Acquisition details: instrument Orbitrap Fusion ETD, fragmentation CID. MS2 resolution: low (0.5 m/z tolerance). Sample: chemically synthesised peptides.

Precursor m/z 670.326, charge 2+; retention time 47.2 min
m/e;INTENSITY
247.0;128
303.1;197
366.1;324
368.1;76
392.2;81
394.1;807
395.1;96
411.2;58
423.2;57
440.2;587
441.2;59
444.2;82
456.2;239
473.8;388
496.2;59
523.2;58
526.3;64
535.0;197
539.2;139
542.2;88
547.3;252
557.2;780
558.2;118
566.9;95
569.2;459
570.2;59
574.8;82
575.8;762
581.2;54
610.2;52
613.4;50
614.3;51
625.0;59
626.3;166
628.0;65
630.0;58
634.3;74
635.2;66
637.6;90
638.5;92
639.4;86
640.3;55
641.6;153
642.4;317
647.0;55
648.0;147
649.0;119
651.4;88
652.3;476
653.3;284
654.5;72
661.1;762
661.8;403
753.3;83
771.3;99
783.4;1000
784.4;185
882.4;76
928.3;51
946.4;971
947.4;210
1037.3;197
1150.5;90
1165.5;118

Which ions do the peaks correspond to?
- y2, 303.1
- y3, 440.2
- y4, 569.2
- y6, 783.4
- y6^2+, 392.2
- y7, 946.4
- y7^2+, 473.8
- y8^2+, 547.3
- y9, 1150.5
- y9^2+, 575.8
- b2, 247.0
- b3, 394.1
- b4, 557.2
- b6, 771.3
- b8, 1037.3
- b9, 1165.5
- y3-NH3, 423.2
- y7-H2O, 928.3
- b4-H2O, 539.2
- b5-H2O, 652.3
- b6-H2O, 753.3
- b7-H2O, 882.4
- a3, 366.1
- p-H2O^2+, 661.1
- b3 iso1, 395.1
- y3 iso1, 441.2
- b4 iso1, 558.2
- y4 iso1, 570.2
- y6 iso1, 784.4
- y7 iso1, 947.4

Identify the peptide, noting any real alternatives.
(+42.01)-FGFYLTEHQR 0.90